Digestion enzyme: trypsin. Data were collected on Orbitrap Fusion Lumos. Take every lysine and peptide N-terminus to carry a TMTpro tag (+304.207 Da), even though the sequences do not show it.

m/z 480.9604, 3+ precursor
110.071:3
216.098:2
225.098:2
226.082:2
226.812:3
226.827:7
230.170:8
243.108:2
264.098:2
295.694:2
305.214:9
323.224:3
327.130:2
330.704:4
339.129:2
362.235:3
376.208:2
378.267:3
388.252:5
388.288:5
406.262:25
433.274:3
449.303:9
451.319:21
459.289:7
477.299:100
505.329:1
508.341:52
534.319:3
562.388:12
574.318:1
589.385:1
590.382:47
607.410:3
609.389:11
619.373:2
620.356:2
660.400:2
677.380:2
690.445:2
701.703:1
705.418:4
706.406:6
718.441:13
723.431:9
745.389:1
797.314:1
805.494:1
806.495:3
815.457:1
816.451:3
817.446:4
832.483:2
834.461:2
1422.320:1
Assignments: 451.319 -> y1 | 508.341 -> y2 | 609.389 -> y3 | 723.431 -> y4 | 406.262 -> b1 | 477.299 -> b2 | 590.382 -> b3 | 718.441 -> b4 | 832.483 -> b5 | 705.418 -> y4-H2O | 706.406 -> y4-NH3 | 834.461 -> y5-NH3 | 459.289 -> b2-H2O | 815.457 -> b5-NH3 | 378.267 -> a1 | 449.303 -> a2 | 562.388 -> a3 | 690.445 -> a4 | 216.098 -> internal-NT | 243.108 -> internal-QN | 305.214 -> tag ion
Hits:
  TAIQNTGK [near certain, 99%]
Mods: only the fixed ones; Elemental formula: C50[13C]14H111N13[15N]4O19; Monoisotopic mass: 1439.8593 Da; Error: +0.0 ppm; Share of listed intensity explained: 79%; Bonds covered: 7 of 7; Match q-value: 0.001; Residues the ladder does not order: none